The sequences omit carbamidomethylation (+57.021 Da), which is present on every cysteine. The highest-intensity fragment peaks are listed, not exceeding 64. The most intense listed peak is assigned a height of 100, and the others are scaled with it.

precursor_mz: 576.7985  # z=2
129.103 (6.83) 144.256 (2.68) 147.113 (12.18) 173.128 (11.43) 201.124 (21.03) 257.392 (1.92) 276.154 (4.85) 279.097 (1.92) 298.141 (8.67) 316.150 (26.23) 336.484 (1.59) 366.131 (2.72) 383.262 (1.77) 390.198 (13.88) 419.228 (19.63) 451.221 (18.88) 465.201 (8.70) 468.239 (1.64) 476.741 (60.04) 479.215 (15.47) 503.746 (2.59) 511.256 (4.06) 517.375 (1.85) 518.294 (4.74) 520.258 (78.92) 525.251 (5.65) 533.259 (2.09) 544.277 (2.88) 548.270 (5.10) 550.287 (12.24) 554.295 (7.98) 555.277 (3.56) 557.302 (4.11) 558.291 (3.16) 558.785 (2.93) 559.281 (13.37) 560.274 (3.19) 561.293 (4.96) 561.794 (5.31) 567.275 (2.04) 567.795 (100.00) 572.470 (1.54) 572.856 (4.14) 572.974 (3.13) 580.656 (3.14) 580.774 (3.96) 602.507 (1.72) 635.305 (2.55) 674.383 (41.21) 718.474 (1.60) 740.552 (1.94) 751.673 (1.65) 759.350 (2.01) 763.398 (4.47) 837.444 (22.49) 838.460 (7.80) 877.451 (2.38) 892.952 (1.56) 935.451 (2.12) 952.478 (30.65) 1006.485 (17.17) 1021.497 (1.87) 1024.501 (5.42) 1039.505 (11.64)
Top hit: LSDYVGKNEK (confidence 99%)
Calculated monoisotopic mass: 1151.5823 Da; Share of listed intensity explained: 83%; Bonds covered: 8 of 9; Measured neutral mass: 1151.582 Da
Annotation: [(129.103, "y1-H2O"), (147.113, "y1"), (173.128, "a2"), (201.124, "b2"), (276.154, "y2"), (279.097, "internal DY"), (298.141, "b3-H2O"), (316.150, "b3"), (366.131, "internal SDY"), (390.198, "y3"), (419.228, "y7^2"), (451.221, "a4"), (465.201, "internal SDYV"), (476.741, "y8^2"), (479.215, "b4"), (503.746, "b9^2"), (511.256, "y9-H2O^2"), (518.294, "y4"), (520.258, "y9^2"), (557.302, "y5-H2O"), (558.291, "y5-NH3"), (560.274, "b5-H2O"), (567.795, "precursor-H2O^2"), (635.305, "b6"), (674.383, "y6"), (763.398, "b7"), (837.444, "y7"), (877.451, "b8"), (935.451, "y8-NH3"), (952.478, "y8"), (1006.485, "b9"), (1021.497, "y9-H2O"), (1039.505, "y9")]

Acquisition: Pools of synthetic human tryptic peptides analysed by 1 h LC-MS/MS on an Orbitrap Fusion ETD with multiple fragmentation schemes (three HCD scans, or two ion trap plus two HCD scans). Experimental condition: run type: standard. The method of fragmentation was HCD. Source: synthetic peptides.